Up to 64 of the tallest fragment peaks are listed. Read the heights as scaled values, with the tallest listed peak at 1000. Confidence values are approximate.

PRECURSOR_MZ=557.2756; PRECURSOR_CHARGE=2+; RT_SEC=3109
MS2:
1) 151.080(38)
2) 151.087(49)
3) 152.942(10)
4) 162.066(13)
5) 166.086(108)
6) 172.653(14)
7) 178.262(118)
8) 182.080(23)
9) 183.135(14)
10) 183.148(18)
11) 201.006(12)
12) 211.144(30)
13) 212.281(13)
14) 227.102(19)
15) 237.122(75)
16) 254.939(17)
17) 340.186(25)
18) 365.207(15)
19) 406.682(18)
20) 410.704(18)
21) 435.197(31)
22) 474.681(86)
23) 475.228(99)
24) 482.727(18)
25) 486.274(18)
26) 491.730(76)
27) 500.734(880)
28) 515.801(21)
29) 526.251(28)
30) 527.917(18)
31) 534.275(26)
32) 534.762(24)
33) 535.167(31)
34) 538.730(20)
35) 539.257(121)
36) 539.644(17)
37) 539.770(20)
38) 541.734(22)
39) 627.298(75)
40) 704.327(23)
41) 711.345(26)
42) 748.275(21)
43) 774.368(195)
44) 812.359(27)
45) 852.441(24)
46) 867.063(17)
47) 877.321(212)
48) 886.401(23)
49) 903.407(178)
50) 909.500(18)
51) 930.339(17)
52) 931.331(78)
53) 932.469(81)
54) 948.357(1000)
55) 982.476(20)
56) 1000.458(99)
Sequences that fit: {"LPEFTKSEY": 0.99}
PTMs: none; Mass error: -2.1 ppm; Protein: Kelch-like protein 24 (KLHL24, Q6TFL4); Position in protein: 348-356; Taxon: Homo sapiens; Precursor neutral mass: 1112.537 Da; Residues whose order the peaks leave open: K6-E8
Identified fragments:
y8 2+ 500.734
y6 774.368
y7 903.407
y8 1000.458
b8 932.469
y8-H2O 2+ 491.730
y5 627.298
b2 211.144
y4 526.251
b3 340.186
y1 182.080
a2 183.148

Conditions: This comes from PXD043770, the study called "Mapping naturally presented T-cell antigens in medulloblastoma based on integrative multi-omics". Sample species: Homo sapiens. The sample: material: brain tumor tissue; clinical group: medulloblastoma; extract: HLA class I immunoprecipitation (W6/32). Protease: none. Tandem mass spectra were obtained on Orbitrap Fusion Lumos by means of CID fragmentation.